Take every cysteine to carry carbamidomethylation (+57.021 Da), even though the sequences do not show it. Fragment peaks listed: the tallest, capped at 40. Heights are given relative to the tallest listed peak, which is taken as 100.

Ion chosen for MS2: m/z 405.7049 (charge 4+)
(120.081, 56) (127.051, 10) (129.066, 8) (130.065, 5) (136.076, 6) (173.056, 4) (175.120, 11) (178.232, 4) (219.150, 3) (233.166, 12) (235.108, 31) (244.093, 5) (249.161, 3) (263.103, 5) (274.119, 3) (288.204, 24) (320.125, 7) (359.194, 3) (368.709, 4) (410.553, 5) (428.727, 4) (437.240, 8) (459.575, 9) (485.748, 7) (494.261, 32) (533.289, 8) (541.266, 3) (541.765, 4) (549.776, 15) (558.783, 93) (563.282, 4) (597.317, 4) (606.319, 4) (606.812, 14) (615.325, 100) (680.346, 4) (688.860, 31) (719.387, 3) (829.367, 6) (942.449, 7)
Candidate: AGDFLENHYRELR
Reliability: 99%
Other candidates: none
Calculated mass: 1618.7852 Da
Mass error: +3.3 ppm
Share of listed intensity explained: 86%
From protein: Complement C3 (C3, Q2UVX4)
Organism: Bos taurus
Neutral mass: 1618.790 Da
Assignments:
120.081,immonium F
129.066,b2
136.076,immonium Y
173.056,internal GD
175.120,y1
235.108,internal DF-CO
244.093,b3
263.103,internal DF
288.204,y2
320.125,internal GDF
368.709,y5(2+)
410.553,y9(3+)
428.727,y6-NH3(2+)
437.240,y6(2+)
459.575,y10(3+)
485.748,y7-NH3(2+)
494.261,y7(2+)
549.776,y8-H2O(2+)
558.783,y8(2+)
606.319,y9-H2O(2+)
606.812,y9-NH3(2+)
615.325,y9(2+)
680.346,y10-NH3(2+)
688.860,y10(2+)
719.387,y5-NH3

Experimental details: Organism of origin: Mus musculus. Recorded for this sample: strain: MIN6; material: small extracellular vesicles from beta cells; treatment: pro-inflammatory cytokines. The digesting enzyme was trypsin. Fragmentation: HCD; instrument: Orbitrap Fusion Lumos.